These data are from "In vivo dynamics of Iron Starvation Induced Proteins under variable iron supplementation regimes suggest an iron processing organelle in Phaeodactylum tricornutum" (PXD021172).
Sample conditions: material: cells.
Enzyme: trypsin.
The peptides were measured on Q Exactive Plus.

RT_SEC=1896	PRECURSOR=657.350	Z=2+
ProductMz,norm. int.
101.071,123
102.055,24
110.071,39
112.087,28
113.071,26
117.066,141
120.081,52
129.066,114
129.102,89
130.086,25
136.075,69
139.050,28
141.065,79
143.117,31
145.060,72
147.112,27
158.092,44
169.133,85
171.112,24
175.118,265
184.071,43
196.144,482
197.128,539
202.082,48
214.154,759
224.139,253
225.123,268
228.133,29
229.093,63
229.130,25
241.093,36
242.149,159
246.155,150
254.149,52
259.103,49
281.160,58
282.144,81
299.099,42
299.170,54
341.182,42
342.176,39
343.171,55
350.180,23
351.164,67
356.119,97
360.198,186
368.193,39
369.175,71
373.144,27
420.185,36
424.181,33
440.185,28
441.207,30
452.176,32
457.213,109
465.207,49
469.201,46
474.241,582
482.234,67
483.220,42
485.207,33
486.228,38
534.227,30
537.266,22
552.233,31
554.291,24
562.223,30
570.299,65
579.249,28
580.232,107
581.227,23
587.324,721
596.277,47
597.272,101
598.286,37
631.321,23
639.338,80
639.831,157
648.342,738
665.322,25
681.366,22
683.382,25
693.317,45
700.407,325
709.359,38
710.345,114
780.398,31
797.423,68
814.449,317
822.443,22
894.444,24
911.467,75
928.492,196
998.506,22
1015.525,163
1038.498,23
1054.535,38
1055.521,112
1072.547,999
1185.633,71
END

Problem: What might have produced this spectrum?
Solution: QLGSNNLLNNAR
Reliability: 0.99
Runners-up: none

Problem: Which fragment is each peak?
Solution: 175.118 y1, 246.155 y2, 360.198 y3, 474.241 y4, 587.324 y5, 700.407 y6, 814.449 y7, 928.492 y8, 1015.525 y9, 1072.547 y10, 1185.633 y11, 242.149 b2, 299.170 b3, 158.092 y1-NH3, 229.130 y2-NH3, 343.171 y3-NH3, 457.213 y4-NH3, 570.299 y5-NH3, 683.382 y6-NH3, 797.423 y7-NH3, 911.467 y8-NH3, 998.506 y9-NH3, 1054.535 y10-H2O, 1055.521 y10-NH3, 224.139 b2-H2O, 225.123 b2-NH3, 281.160 b3-H2O, 282.144 b3-NH3, 368.193 b4-H2O, 369.175 b4-NH3, 482.234 b5-H2O, 483.220 b5-NH3, 596.277 b6-H2O, 709.359 b7-H2O, 710.345 b7-NH3, 822.443 b8-H2O, 101.071 a1, 214.154 a2, 648.342 precursor-H2O++, 117.066 internal-GS-CO, 143.117 internal-LG-CO, 145.060 internal-GS, 171.112 internal-LG, 184.071 internal-SN-H2O, 202.082 internal-SN, 228.133 internal-NL, 229.093 internal-NN, 241.093 internal-GSN-H2O, 259.103 internal-GSN, 342.176 internal-NNL, 373.144 internal-GSNN, 112.087 immonium R-NH3

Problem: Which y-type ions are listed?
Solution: y1, y2, y3, y4, y5, y6, y7, y8, y9, y10 and y11.

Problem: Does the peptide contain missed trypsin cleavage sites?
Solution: No site was missed.